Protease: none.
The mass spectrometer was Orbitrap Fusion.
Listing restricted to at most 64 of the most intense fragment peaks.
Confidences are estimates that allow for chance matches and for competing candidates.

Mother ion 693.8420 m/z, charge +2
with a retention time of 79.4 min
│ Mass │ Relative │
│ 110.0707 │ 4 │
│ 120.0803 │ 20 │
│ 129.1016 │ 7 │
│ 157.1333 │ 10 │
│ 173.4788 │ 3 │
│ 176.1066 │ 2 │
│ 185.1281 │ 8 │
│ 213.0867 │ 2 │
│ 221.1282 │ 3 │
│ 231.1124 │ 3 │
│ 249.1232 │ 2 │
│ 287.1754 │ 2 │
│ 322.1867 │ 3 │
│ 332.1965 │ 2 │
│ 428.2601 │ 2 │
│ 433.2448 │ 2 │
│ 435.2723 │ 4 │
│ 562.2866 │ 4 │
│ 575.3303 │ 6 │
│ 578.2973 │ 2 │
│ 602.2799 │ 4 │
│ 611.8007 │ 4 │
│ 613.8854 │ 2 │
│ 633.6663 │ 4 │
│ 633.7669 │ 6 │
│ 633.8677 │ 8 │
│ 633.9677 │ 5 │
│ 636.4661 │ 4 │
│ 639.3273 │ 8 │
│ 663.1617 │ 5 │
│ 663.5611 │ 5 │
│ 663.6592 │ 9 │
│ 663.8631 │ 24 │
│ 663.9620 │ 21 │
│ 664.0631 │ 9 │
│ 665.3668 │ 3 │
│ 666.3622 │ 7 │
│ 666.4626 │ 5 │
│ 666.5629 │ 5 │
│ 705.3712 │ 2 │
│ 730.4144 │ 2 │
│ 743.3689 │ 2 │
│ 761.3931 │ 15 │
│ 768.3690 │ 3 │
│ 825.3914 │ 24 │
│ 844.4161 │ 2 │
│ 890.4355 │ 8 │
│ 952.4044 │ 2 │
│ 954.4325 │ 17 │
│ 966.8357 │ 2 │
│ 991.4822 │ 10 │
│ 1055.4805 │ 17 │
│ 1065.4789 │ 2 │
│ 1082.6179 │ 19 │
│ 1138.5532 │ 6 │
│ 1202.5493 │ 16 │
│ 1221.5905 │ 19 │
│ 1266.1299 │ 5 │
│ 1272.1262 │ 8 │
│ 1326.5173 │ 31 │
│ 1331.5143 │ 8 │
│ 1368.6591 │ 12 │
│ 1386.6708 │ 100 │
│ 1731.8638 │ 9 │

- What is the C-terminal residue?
  Phenylalanine, symbol F.

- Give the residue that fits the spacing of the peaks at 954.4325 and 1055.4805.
  Gap: 101.0480 | Match: threonine (T) | Residue mass: 101.0477

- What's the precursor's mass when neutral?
  The value is 1385.669 Da, the product of (m/z − 1.00728) and 2.

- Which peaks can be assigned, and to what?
  y2 +RF = 322.19, y3 +L = 435.27, y5 +GM[Oxidation] = 639.33, y6 +E = 768.37, y7 +G = 825.39, y8 +E = 954.43, y9 +T = 1055.48, y10 +F = 1202.55, b2 +AL = 185.13, b3 +F = 332.20, b4 +T = 433.24, b5 +E = 562.29, b9 = 952.40, b11 +LR = 1221.59, y5-CH4SO = 575.33, y7-CH4SO = 761.39, y8-CH4SO = 890.44, y9-CH4SO = 991.48, y10-CH4SO = 1138.55, a2 = 157.13, precursor = 1386.67, imm(F) = 120.08

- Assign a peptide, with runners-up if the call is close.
  ALFTEGEGM[Oxidation]LRF
Confidence: very high, 99%
Alternative assignments: none

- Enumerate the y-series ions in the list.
  y2, y3, y5, y6, y7, y8, y9 and y10.